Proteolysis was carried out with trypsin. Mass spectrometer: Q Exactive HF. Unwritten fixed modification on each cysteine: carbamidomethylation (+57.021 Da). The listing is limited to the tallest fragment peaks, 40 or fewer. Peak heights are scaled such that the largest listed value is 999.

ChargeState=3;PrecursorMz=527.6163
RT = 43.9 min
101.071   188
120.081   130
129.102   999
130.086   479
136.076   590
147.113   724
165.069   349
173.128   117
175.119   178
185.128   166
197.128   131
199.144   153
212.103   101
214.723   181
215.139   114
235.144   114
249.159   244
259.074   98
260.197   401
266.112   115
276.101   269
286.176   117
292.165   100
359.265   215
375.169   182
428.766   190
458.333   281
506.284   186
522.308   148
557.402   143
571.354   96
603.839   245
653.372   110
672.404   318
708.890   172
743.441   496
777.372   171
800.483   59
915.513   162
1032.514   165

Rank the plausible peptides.
M[+15.9949]QVYKDDQVVVIK
Reliability: 0.99

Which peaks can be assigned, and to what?
* 101.071 = Q immonium
* 129.102 = y1-H2O
* 130.086 = y1-NH3
* 136.076 = Y immonium
* 147.113 = y1
* 199.144 = int(VV)
* 212.103 = b2-CH4SO
* 259.074 = b2-NH3
* 260.197 = y2
* 276.101 = b2
* 292.165 = int(YK)
* 359.265 = y3
* 375.169 = b3
* 458.333 = y4
* 506.284 = parent-CH4SO+++
* 522.308 = y9++
* 557.402 = y5
* 603.839 = y10++
* 653.372 = y11++
* 708.890 = y12-NH3++
* 800.483 = y7
* 915.513 = y8

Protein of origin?
Aprataxin (Aptx, Q7TQC5), residues 180 to 192.

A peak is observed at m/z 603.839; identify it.
m/z: 603.839 | Ion: y10++ | Description: the last 10 residues (YKDDQVVVIK), charge 2+

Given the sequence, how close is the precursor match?
Calculated m/z 527.6166 implies an error of -0.6 ppm.

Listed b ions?
b2 and b3.